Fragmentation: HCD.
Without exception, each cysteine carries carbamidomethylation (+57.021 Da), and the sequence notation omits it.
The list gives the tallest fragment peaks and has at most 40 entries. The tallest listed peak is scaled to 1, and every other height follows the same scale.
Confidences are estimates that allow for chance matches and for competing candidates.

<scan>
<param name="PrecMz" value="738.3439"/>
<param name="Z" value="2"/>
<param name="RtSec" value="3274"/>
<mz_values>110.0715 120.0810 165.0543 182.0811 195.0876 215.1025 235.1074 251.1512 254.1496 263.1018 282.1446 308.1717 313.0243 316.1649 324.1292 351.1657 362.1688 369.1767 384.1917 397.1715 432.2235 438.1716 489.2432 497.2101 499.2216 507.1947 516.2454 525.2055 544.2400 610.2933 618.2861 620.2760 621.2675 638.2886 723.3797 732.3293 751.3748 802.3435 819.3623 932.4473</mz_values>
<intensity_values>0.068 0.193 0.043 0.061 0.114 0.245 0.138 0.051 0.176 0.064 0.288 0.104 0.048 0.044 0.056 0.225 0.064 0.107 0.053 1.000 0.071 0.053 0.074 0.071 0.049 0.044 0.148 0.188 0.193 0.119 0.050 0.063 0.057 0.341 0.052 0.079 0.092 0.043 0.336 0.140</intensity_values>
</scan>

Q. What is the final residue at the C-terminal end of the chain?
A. Tyrosine, Y.

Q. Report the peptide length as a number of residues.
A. 13 amino acid residues.

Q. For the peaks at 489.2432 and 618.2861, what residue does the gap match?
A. A residue mass of 129.0426, that of glutamate (E), matches the observed gap of 129.0429.

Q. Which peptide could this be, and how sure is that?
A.
  (-17.03)-QAVDFLSNEGHIY (prob. 0.99)

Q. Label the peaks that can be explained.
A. 397.1715 b4 | 819.3623 y7 | 282.1446 b3 | 215.1025 int. VD | 120.0810 immonium F | 544.2400 b5 | 254.1496 a3 | 516.2454 a5 | 932.4473 y8 | 235.1074 int. DF-CO | 195.0876 int. GH | 369.1767 a4 | 308.1717 int. GHI | 732.3293 y6 | 489.2432 y4 | 432.2235 y3 | 110.0715 immonium H | 362.1688 int. VDF | 263.1018 int. DF | 182.0811 y1 | 324.1292 int. EGH | 438.1716 int. NEGH | 251.1512 int. HI | 618.2861 y5 | 802.3435 y7-NH3

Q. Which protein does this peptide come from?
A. Replication protein A 32 kDa subunit (RPA2, P15927), residues 244 to 256.